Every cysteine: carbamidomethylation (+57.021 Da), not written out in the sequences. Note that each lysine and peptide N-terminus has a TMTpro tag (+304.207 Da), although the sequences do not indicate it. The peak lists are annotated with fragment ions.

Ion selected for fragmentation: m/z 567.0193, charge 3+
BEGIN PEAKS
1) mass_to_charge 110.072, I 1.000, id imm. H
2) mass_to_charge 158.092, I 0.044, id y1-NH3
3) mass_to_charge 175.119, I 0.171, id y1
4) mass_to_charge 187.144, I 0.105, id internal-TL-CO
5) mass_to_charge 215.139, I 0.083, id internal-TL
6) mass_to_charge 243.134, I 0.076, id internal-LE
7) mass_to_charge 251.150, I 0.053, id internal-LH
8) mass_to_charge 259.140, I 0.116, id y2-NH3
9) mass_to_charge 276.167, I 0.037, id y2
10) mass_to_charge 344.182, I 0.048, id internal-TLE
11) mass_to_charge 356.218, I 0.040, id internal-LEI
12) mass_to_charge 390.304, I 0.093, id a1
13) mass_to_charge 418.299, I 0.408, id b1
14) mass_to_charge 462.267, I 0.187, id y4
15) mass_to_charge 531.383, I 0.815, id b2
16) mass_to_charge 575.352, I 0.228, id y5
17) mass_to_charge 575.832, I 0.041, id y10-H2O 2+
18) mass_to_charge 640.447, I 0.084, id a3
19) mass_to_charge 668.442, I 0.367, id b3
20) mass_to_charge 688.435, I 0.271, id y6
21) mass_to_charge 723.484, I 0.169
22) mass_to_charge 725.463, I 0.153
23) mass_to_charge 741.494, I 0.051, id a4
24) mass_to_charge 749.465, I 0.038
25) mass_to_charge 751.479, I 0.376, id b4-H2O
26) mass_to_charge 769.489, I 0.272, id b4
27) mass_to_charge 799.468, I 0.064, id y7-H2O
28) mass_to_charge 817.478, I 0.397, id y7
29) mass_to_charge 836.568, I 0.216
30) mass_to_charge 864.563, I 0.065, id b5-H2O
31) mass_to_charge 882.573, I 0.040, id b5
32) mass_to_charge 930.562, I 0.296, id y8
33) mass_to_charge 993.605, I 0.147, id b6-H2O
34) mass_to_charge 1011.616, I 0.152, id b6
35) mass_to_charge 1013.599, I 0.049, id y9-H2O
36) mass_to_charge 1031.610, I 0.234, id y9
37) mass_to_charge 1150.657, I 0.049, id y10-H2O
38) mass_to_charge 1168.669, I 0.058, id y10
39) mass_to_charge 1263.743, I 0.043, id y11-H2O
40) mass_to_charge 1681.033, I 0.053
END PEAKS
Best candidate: ILHTLEIISVTR (99%)
PTMs: only the fixed ones | Formula: C71[13C]7H136N18[15N]2O21 | Theoretical neutral mass: 1698.0364 Da | Mass error: -0.2 ppm | Matched intensity: 91% | Bond coverage: 10 of 11 | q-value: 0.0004 | Protein match: Obscurin (OBSCN, Q5VST9) | Protein positions: 5314-5325

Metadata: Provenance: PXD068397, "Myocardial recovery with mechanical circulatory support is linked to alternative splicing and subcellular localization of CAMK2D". organism=Homo sapiens. Proteins were subjected to digestion with trypsin. The instrument was Q Exactive HF-X. Where isotope peaks gave a fragment's charge, it was converted to its singly charged m/z.